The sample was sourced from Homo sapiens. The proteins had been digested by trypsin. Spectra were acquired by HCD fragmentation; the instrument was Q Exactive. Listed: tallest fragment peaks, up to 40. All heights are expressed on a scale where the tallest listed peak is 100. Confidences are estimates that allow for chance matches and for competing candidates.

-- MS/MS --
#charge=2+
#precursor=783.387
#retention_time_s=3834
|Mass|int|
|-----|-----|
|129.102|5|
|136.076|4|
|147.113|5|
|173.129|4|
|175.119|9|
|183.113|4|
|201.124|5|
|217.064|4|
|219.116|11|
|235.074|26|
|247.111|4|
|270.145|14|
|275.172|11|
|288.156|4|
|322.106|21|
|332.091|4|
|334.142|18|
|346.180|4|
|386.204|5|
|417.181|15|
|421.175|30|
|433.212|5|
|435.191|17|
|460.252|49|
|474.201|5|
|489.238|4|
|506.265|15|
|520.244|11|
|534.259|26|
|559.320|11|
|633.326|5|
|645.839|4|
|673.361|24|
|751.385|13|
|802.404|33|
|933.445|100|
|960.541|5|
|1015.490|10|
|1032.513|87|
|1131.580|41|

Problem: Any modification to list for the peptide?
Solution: Yes, list oxidation on M4.

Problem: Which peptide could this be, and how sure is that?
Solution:
1) ISSM[Oxidation]VVMENVGQQK, probability 99%

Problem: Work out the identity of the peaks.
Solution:
147.113 → y1
275.172 → y2
460.252 → y4
559.320 → y5
673.361 → y6
802.404 → y7
933.445 → y8
1032.513 → y9
1131.580 → y10
201.124 → b2
288.156 → b3
435.191 → b4
534.259 → b5
633.326 → b6
129.102 → y1-H2O
386.204 → y3-NH3
1015.490 → y9-NH3
183.113 → b2-H2O
270.145 → b3-H2O
417.181 → b4-H2O
173.129 → a2
506.265 → a5
751.385 → parent-CH4SO++
217.064 → int SM[Oxidation]-H2O
219.116 → int M[Oxidation]V-CO
235.074 → int SM[Oxidation]
247.111 → int M[Oxidation]V
322.106 → int SSM[Oxidation]
334.142 → int SM[Oxidation]V
346.180 → int M[Oxidation]VV
421.175 → int SSM[Oxidation]V
433.212 → int SM[Oxidation]VV
474.201 → int VMEN

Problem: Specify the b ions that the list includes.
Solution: b2, b3, b4, b5 and b6.

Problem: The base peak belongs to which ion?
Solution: Peak at m/z 933.445, assigned y8: the last 8 residues (MENVGQQK), charge 1+.

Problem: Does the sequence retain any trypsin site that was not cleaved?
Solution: No, none.